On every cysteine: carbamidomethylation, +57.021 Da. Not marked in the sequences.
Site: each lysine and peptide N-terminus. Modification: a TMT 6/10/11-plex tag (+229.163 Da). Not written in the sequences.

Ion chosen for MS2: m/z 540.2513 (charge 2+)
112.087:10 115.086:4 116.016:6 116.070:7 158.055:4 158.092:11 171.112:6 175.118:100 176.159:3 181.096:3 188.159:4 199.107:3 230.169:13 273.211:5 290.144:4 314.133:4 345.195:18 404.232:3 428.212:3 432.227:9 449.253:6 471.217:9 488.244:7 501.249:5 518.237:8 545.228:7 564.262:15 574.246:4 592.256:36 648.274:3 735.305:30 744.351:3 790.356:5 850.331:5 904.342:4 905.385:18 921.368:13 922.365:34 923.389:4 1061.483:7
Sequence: DSCPTDR
Est. probability: 99%
Monoisotopic mass: 1078.4916 Da; Precursor mass error: -3.3 ppm; Bonds covered: 5 of 6; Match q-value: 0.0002; Protein: Uncharacterized protein (NEMVEDRAFT_v1g238064, A7RGF1); Taxon: Nematostella vectensis; Observed mass: 1078.488 Da; Order not fixed by the main ion series: P4-T5
What each peak is: {"112.09": "Imm-R-NH3", "158.09": "y1-NH3", "171.11": "int PT-CO", "175.12": "y1", "181.10": "int PT-H2O", "199.11": "int PT", "230.17": "cleaved tag", "290.14": "y2", "314.13": "int PTD", "345.20": "b1", "404.23": "a2", "432.23": "b2", "471.22": "y4-NH3", "488.24": "y4", "564.26": "a3", "574.25": "b3-H2O", "592.26": "b3", "648.27": "y5", "735.31": "y6", "790.36": "b5", "905.39": "b6"}

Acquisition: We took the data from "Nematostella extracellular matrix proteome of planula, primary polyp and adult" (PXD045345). The sample material stems from Nematostella vectensis. The sample: material: decellularized mesoglea (extracellular matrix). Peptides were produced with trypsin as the protease. The mass spectrometer used for acquisition was Q Exactive.